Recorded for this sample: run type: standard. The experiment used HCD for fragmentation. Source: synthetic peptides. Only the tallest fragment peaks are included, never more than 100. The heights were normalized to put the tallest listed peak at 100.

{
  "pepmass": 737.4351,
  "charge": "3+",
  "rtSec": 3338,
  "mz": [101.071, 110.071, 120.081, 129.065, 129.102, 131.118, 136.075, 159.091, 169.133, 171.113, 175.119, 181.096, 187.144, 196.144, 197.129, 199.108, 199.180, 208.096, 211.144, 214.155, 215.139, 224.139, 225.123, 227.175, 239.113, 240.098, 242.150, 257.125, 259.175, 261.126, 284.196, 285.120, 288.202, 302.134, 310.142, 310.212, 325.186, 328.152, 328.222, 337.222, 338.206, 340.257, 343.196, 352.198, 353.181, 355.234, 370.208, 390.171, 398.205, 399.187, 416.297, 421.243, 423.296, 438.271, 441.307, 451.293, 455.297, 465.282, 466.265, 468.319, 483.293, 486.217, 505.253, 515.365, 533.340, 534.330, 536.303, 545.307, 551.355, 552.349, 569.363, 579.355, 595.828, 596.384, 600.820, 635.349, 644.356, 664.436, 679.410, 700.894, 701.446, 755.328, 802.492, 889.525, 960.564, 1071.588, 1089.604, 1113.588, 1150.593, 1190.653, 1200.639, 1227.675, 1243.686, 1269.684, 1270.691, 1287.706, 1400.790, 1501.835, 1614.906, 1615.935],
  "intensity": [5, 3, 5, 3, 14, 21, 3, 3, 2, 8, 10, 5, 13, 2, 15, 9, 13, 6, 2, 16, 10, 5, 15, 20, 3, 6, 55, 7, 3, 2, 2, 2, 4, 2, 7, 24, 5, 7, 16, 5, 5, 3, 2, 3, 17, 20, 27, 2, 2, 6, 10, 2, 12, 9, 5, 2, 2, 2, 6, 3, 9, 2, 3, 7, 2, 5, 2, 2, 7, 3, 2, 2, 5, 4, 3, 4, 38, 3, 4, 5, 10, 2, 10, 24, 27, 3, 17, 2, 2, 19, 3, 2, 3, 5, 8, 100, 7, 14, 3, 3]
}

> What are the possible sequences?
LQQLLITLPTEASTWVKLR
P(correct): 0.99

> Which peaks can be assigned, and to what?
  101.071 immonium Q
  159.091 immonium W
  171.113 internal PT-CO
  175.119 y(1)
  181.096 internal PT-H2O
  187.144 internal IT-CO
  197.129 internal IT-H2O
  199.108 internal PT
  199.180 internal LL-CO
  211.144 internal LP
  214.155 a(2)
  215.139 internal IT
  224.139 b(2)-H2O
  225.123 b(2)-NH3
  227.175 internal LL
  242.150 b(2)
  257.125 internal QQ
  288.202 y(2)
  302.134 internal TEA
  310.212 internal LIT-H2O
  328.152 internal PTE
  328.222 internal LIT
  340.257 internal LLI
  352.198 b(3)-H2O
  353.181 b(3)-NH3
  355.234 internal QLL
  370.208 b(3)
  399.187 internal PTEA
  416.297 y(3)
  441.307 internal LLIT
  455.297 a(4)
  465.282 b(4)-H2O
  466.265 b(4)-NH3
  468.319 internal QLLI
  483.293 b(4)
  486.217 internal PTEAS
  515.365 y(4)
  536.303 y(9)-H2O 2+
  545.307 y(9) 2+
  579.355 b(5)-NH3
  595.828 y(10) 2+
  635.349 y(11)-H2O 2+
  644.356 y(11) 2+
  700.894 y(12) 2+
  701.446 y(5)
  802.492 y(6)
  889.525 y(7)
  960.564 y(8)
  1071.588 y(9)-H2O
  1089.604 y(9)
  1190.653 y(10)
  1269.684 y(11)-H2O
  1270.691 y(11)-H2O iso1
  1287.706 y(11)
  1400.790 y(12)
  1501.835 y(13)